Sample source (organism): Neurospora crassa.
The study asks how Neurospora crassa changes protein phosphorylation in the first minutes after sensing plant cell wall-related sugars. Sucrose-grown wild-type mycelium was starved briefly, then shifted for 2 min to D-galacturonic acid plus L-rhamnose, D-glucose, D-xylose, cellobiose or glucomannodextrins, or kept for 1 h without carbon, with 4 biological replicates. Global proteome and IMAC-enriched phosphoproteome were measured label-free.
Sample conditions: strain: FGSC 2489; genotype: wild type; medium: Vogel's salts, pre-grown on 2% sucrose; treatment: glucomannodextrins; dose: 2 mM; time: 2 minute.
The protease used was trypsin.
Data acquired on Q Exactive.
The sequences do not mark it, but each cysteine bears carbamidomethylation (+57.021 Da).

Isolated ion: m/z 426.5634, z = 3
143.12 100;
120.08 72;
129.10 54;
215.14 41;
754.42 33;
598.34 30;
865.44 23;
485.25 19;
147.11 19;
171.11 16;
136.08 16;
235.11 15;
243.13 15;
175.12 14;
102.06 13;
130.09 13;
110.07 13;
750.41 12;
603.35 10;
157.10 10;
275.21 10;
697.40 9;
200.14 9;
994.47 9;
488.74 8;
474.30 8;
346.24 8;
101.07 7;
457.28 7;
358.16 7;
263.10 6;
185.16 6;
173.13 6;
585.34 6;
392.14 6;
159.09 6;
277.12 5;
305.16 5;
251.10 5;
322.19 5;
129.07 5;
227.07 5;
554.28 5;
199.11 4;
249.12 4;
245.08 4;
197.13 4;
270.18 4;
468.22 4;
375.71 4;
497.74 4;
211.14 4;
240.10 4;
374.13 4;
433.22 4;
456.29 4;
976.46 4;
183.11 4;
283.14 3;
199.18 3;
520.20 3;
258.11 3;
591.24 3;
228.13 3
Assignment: GLLEDFEQAKK (99%)
Formula: C57H92N14O19
Calculated mass: 1276.6663 Da
Precursor mass error: +1.6 ppm
Share of listed intensity explained: 71%
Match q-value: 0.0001
Residues whose order the peaks leave open: G1-L2
Fragment annotation: 101.07 [imm. Q]; 102.06 [imm. E]; 120.08 [imm. F]; 129.10 [y(1)-H2O+]; 130.09 [y(1)-NH3+]; 143.12 [a(2)+]; 147.11 [y(1)+]; 171.11 [b(2)+]; 200.14 [internal-AK]; 215.14 [internal-LE-CO]; 227.07 [internal-ED-H2O]; 235.11 [internal-DF-CO]; 240.10 [internal-EQ-H2O]; 243.13 [internal-LE]; 245.08 [internal-ED]; 249.12 [internal-FE-CO]; 258.11 [internal-EQ]; 263.10 [internal-DF]; 275.21 [y(2)+]; 277.12 [internal-FE]; 346.24 [y(3)+]; 358.16 [internal-LED]; 374.13 [internal-EDF-H2O]; 375.71 [y(6)++]; 392.14 [internal-EDF]; 433.22 [y(7)++]; 456.29 [y(4)-H2O+]; 457.28 [y(4)-NH3+]; 474.30 [y(4)+]; 488.74 [y(8)-H2O++]; 497.74 [y(8)++]; 520.20 [internal-DFEQ]; 554.28 [y(9)++]; 585.34 [y(5)-H2O+]; 603.35 [y(5)+]; 750.41 [y(6)+]; 865.44 [y(7)+]; 994.47 [y(8)+]